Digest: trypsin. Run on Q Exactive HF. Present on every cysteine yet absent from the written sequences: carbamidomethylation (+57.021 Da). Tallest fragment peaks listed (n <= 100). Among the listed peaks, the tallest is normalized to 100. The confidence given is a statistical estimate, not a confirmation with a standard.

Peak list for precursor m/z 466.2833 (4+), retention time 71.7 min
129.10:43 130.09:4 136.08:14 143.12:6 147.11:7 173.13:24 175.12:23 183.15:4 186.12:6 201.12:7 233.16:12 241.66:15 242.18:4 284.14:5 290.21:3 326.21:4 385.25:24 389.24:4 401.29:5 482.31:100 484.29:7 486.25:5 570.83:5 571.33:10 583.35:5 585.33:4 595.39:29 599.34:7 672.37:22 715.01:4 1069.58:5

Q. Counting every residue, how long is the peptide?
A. Residues: 16.

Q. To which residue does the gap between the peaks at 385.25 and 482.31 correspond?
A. Taking the difference yields 97.06, in agreement with proline (P), residue mass 97.05.

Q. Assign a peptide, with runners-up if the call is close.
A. LKEDIKDINVVIPPLR (confidence 99%)

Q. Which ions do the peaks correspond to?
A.
175.12  y1
385.25  y3
482.31  y4
241.66  y4^2
595.39  y5
242.18  b2
486.25  b4
599.34  b5
1069.58  b9

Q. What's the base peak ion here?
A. m/z: 482.31 | Ion: y4 | Description: the last 4 residues (PPLR), charge 1+

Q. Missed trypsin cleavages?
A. 2, located after K2 and K6.

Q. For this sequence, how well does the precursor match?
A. The calculated value is m/z 466.2832, and the resulting error is +0.2 ppm.

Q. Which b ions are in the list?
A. b2, b4, b5 and b9.